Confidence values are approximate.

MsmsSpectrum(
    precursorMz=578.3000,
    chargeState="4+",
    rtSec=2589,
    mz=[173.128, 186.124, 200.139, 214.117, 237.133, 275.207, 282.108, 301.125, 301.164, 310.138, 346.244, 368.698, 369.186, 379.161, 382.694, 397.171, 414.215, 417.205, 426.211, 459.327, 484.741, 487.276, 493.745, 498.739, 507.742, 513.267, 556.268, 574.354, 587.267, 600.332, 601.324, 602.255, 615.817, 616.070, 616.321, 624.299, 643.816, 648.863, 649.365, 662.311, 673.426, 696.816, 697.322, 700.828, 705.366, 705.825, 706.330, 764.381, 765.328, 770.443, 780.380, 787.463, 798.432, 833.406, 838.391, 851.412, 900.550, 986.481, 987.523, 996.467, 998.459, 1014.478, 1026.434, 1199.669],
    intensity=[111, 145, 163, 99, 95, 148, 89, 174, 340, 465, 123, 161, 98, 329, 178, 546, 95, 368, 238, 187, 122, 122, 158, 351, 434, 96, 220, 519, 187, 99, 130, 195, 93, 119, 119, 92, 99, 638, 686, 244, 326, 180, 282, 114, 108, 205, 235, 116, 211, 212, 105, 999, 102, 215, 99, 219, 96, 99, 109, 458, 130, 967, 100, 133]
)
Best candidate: HVLHNYSYPPDSINVDLAKK
ID confidence: secure, 99%
Modified residues: none
Chemical formula: C105H160N28O31
Share of listed intensity explained: 77%
Cleavages seen: 15 of 19
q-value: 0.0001
Explained peaks:
- y2, 275.207
- y3, 346.244
- y4, 459.327
- y5, 574.354
- y6, 673.426
- y7, 787.463
- y8, 900.550
- y11, 1199.669
- y11++, 600.332
- y12++, 648.863
- b2, 237.133
- b4, 487.276
- b5, 601.324
- b5++, 301.164
- b6, 764.381
- b6++, 382.694
- b7, 851.412
- b7++, 426.211
- b8, 1014.478
- b8++, 507.742
- b9++, 556.268
- b11++, 662.311
- b12++, 705.825
- y7-NH3, 770.443
- b7-H2O, 833.406
- b7-H2O++, 417.205
- b8-H2O, 996.467
- b8-H2O++, 498.739
- b12-H2O++, 696.816
- b12-NH3++, 697.322
- a8, 986.481
- NV-CO internal, 186.124
- AK internal, 200.139
- NV internal, 214.117
- PPD internal, 310.138
- PPDS internal, 397.171
- PPDSIN internal, 624.299
- y12++ iso1, 649.365
- b12++ iso1, 706.330

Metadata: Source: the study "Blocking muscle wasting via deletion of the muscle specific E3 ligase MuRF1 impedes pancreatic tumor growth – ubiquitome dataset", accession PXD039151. Sample species: Mus musculus. The protein sample was treated with trypsin for digestion. Instrument: Orbitrap Fusion Lumos (fragmentation by HCD).